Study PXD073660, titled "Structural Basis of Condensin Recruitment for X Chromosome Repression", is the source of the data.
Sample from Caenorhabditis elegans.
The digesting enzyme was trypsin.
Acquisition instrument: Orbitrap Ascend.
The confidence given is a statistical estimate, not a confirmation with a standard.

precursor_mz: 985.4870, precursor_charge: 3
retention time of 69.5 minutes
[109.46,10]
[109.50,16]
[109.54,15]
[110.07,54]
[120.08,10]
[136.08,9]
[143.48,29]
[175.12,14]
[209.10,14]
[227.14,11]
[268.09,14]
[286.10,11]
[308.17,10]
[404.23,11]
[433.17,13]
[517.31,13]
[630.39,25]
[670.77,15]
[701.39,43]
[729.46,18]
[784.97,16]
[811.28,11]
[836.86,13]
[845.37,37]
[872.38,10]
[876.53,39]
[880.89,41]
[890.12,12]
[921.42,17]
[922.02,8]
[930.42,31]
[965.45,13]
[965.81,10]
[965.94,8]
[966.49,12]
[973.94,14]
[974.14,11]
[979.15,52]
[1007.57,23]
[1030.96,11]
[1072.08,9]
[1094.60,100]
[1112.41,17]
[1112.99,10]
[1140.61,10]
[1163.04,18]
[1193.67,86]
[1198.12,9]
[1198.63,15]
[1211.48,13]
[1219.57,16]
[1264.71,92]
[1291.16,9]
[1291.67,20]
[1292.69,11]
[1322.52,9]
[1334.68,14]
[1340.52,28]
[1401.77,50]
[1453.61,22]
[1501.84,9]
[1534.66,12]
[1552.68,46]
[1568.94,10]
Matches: {"[Carbamyl]-NESGEDHSVDVELVHAVSMFVILTQR": "highly likely"}
Modifications: carbamylation on the N-terminus | Elemental formula: C126H200N36O44S | Theoretical neutral mass: 2953.4240 Da | Explained intensity: 54% | Bonds covered: 16 of 25 | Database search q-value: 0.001 | Protein: Condensin complex subunit 1 (dpy-28, Q9U2M1) | Protein positions: 135-160 | Taxon: Caenorhabditis elegans | Observed mass: 2953.439 Da | Stretches of unproven order: N1-E2, G4-E5, S8-V14, T24-Q25
Ions assigned: 110.07 = Imm-H | 120.08 = Imm-F | 175.12 = y1+ | 209.10 = HA internal | 308.17 = VHA internal | 404.23 = y3+ | 517.31 = y4+ | 630.39 = y5+ | 701.39 = y12++ | 729.46 = y6+ | 836.86 = b15-H2O++ | 872.38 = b16-H2O++ | 876.53 = y7+ | 890.12 = y24+++ | 1007.57 = y8+ | 1030.96 = b19-H2O++ | 1072.08 = y19++ | 1094.60 = y9+ | 1140.61 = y20++ | 1163.04 = b21++ | 1193.67 = y10+ | 1198.12 = y21++ | 1198.63 = y21++ M+1 | 1219.57 = b22++ | 1264.71 = y11+ | 1291.16 = y23++ | 1334.68 = y24++ | 1401.77 = y12+